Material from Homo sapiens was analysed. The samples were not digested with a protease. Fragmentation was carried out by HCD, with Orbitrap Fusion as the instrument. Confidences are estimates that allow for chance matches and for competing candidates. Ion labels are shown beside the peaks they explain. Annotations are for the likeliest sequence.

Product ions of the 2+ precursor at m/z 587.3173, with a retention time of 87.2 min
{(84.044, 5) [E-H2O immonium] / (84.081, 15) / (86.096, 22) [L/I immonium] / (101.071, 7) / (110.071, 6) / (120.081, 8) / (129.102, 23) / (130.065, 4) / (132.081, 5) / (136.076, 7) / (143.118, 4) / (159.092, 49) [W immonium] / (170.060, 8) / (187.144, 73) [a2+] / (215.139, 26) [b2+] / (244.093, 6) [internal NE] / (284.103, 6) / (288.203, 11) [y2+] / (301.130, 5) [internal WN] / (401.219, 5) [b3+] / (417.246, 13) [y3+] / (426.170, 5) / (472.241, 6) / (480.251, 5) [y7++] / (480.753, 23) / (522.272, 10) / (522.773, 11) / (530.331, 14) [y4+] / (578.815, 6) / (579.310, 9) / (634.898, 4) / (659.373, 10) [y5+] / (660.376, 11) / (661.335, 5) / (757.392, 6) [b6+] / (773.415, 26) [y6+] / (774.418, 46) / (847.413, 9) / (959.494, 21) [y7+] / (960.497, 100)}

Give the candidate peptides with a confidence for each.
* TLWNEIERL | 99%

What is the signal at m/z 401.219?
The ion at m/z 401.219 is b3+, corresponding to the first 3 residues (TLW), charge 1+.